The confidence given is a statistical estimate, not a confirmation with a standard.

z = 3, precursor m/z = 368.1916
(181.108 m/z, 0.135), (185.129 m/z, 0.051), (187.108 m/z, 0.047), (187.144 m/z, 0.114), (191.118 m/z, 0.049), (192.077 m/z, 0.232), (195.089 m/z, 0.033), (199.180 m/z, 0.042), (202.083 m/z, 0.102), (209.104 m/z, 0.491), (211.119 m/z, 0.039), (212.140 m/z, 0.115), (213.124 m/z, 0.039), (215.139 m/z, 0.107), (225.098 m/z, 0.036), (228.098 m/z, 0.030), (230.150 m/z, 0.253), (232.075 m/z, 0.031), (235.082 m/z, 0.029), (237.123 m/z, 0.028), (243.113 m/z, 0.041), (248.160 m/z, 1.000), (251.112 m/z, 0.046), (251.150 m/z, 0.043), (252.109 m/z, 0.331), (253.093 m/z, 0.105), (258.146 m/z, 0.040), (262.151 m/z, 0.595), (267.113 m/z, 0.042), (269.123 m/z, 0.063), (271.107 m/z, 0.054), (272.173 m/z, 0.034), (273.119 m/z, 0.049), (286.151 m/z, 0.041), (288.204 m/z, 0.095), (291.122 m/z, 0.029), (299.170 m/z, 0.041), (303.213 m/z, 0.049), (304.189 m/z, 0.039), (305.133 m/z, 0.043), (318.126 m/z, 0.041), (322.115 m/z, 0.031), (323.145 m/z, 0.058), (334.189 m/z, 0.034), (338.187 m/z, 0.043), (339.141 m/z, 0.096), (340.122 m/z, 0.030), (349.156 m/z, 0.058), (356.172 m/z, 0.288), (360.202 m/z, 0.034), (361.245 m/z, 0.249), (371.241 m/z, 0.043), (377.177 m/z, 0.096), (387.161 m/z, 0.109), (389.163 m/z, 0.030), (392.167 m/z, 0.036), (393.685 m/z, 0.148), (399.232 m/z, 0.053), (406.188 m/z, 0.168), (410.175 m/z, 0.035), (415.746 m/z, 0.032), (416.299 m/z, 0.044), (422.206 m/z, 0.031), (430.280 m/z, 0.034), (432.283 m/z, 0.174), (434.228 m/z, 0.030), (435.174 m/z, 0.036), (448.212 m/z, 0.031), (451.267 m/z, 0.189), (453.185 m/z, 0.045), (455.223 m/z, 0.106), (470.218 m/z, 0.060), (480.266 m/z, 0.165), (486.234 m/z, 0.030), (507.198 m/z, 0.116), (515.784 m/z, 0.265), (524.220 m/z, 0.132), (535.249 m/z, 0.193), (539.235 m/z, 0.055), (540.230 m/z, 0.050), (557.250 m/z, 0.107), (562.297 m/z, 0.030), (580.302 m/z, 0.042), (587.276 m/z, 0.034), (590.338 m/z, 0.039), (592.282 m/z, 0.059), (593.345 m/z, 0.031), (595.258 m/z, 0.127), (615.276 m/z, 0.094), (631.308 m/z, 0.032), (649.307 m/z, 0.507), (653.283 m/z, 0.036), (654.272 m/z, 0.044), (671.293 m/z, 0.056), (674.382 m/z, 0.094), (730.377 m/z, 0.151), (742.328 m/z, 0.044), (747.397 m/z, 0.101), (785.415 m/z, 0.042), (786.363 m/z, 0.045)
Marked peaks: 248.160 = y2+ +TK | 361.245 = y3+ +I | 432.283 = y4+ +A | 747.397 = y7+ +NSN | 356.172 = b3+ +FAH | 470.218 = b4+ +N | 557.250 = b5+ +S | 671.293 = b6+ +N | 742.328 = b7+ +A | 230.150 = y2-H2O+ | 730.377 = y7-NH3+ | 434.228 = y8-NH3++ | 453.185 = b4-NH3+ | 539.235 = b5-H2O+ | 540.230 = b5-NH3+ | 653.283 = b6-H2O+ | 654.272 = b6-NH3+ | 191.118 = a2+ | 273.119 = int(SNA) | 299.170 = int(NAI) | 323.145 = int(AHN) | 339.141 = int(HNS) | 387.161 = int(NSNA)
Assignment: FAHNSNAITK
Estimated confidence: 99%
Modified residues: none
Calculated mass: 1101.5567 Da
Cleavages seen: 6 of 9
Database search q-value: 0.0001
From protein: non-specific serine/threonine protein kinase (LMXM_08_29_2570, E9ALG7)
Protein's organism: Leishmania mexicana
Measured neutral mass: 1101.553 Da
Residues the ladder does not order: F1-H3, T9-K10

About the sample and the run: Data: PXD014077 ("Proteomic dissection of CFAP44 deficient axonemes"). organism=Leishmania mexicana MHOM/GT/2001/U1103. Recorded for this sample: strain: MHOM/GT/2001/U1103 Cas9 T7; material: flagellar skeletons (axonemes) of promastigotes; genotype: parental (Cas9 T7); extract: detergent- and salt-insoluble flagellar skeleton fraction. The proteins underwent trypsin digestion. The peptide ions were fragmented by HCD; the mass spectrometer was Q Exactive.